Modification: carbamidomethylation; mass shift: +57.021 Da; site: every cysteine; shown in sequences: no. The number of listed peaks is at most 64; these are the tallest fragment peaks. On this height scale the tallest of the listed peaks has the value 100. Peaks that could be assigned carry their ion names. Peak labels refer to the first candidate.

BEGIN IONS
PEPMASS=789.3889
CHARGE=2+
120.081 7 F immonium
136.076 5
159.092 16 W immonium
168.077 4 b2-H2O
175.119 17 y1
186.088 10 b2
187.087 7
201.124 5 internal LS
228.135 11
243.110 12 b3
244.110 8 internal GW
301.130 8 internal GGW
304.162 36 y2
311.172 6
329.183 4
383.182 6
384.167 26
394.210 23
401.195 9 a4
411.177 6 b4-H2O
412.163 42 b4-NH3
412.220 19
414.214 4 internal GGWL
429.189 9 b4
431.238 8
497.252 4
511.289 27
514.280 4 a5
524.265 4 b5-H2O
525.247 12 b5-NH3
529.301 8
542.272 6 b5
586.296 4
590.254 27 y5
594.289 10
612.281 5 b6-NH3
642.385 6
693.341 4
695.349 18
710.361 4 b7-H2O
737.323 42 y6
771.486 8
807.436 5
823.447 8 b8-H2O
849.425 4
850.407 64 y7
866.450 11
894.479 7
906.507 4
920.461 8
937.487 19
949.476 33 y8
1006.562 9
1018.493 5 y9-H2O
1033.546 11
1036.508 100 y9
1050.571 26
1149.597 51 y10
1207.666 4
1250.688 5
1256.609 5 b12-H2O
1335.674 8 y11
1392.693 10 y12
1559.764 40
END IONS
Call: QGGWLSVLFGNDER
Confidence: very strong, 99%
Mods: none | Molecular formula: C70H104N20O22 | Monoisotopic mass: 1576.7634 Da | Mass error: -0.1 ppm | Stretches of unproven order: Q1-G2, G10-D12

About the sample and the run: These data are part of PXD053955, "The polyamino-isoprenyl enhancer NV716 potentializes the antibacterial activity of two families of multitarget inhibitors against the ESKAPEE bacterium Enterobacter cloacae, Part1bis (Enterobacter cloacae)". The biological source of the sample is Enterobacter cloacae. Sample conditions: strain: ATCC 23355; material: cell lysate; extract: streptavidin enrichment of click-labelled proteins. The proteins had been digested by trypsin. Acquired on Q Exactive Plus. The software merged each recognised isotope cluster into one peak at charge 1.